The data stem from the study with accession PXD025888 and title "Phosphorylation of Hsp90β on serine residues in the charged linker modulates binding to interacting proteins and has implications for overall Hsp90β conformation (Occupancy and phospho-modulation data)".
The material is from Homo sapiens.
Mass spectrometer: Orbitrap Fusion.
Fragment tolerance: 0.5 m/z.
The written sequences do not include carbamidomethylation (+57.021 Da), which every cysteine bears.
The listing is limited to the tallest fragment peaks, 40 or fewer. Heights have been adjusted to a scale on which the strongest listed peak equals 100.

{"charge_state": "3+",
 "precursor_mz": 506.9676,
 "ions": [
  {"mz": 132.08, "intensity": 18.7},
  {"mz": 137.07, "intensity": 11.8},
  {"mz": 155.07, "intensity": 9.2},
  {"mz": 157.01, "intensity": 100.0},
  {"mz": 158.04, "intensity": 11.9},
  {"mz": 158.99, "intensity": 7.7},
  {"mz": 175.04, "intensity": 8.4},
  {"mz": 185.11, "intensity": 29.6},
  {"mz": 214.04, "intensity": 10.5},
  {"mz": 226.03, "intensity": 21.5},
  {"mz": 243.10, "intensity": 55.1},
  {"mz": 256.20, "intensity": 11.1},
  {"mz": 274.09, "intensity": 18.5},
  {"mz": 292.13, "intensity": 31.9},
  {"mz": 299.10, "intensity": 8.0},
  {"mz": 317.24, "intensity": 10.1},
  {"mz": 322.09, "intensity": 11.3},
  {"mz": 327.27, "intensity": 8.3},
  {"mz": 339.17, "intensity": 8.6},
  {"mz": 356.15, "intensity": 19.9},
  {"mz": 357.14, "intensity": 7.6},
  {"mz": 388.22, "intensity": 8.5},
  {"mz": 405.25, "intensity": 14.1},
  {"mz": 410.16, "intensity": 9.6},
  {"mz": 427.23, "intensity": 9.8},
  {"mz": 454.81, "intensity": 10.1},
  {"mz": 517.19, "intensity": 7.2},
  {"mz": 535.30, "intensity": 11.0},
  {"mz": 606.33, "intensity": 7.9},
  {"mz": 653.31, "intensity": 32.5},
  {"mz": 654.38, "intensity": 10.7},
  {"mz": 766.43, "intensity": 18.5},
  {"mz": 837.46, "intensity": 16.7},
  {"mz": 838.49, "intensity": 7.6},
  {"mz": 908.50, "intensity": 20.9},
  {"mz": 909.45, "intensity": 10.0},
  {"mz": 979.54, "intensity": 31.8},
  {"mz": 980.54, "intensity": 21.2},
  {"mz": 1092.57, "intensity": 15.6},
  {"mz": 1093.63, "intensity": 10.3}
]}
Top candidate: AINQIAAALFTIHK(+8.01)
Posterior probability: 99%
Calculated monoisotopic mass: 1517.8809 Da | Share of listed intensity explained: 68% | Cleavages seen: 11 of 13 | Protein match: Nck-associated protein 1 (NCKAP1, Q9Y2A7) | Location: 1035-1048
Peak assignments: 137.07 is y1-H2O; 155.07 is y1; 157.01 is a2; 185.11 is b2; 214.04 is b4(2+); 274.09 is y2-H2O; 292.13 is y2; 299.10 is b3; 327.27 is y5(2+) or y9(3+); 388.22 is y3-NH3; 405.25 is y3; 427.23 is b4; 454.81 is y8(2+); 606.33 is b12-NH3(2+); 653.31 is y5; 654.38 is y5 M+1; 766.43 is y6; 837.46 is y7; 838.49 is y7 M+1; 908.50 is y8; 909.45 is y8 M+1; 979.54 is y9; 980.54 is y9 M+1; 1092.57 is y10; 1093.63 is y10 M+1